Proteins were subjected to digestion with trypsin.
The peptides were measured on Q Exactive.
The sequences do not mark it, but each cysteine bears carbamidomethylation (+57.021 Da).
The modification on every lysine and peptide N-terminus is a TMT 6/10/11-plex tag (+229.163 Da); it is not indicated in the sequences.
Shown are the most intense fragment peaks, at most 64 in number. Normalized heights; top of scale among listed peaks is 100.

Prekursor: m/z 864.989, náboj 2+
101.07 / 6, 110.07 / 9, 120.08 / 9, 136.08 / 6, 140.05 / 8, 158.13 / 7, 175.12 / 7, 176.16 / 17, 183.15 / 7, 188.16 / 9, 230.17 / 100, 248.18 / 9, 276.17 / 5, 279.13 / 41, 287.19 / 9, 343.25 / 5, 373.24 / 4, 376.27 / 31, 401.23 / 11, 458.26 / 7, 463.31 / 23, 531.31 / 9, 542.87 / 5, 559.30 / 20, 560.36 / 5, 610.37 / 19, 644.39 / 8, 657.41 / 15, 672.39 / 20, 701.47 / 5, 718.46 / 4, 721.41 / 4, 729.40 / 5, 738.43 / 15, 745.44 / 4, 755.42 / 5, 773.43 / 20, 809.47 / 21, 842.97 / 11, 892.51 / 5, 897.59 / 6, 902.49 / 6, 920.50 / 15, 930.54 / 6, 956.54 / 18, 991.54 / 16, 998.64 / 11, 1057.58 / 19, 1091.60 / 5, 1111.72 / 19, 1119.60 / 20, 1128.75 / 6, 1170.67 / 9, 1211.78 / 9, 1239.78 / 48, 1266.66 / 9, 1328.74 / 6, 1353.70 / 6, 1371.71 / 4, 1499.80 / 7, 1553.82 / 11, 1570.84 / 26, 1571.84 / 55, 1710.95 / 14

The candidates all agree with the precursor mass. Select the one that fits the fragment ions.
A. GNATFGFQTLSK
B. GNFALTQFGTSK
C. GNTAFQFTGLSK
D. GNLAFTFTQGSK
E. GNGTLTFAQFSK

E: GNGTLTFAQFSK. In terms of matched b and y ions, the counts are 7 for A, 7 for B, 7 for C, 7 for D and 20 for E.

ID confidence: firm
Annotation: 101.07 immonium Q, 120.08 immonium F, 230.17 cleaved tag, 287.19 b1, 373.24 a2, 376.27 y1, 401.23 b2, 458.26 b3, 463.31 y2, 531.31 a4, 559.30 b4, 610.37 y3, 644.39 a5, 672.39 b5, 721.41 y4-NH3, 738.43 y4, 745.44 a6, 755.42 b6-H2O, 773.43 b6, 809.47 y5, 892.51 a7, 902.49 b7-H2O, 920.50 b7, 956.54 y6, 991.54 b8, 1057.58 y7, 1091.60 a9, 1119.60 b9, 1170.67 y8, 1266.66 b10, 1328.74 y10, 1353.70 b11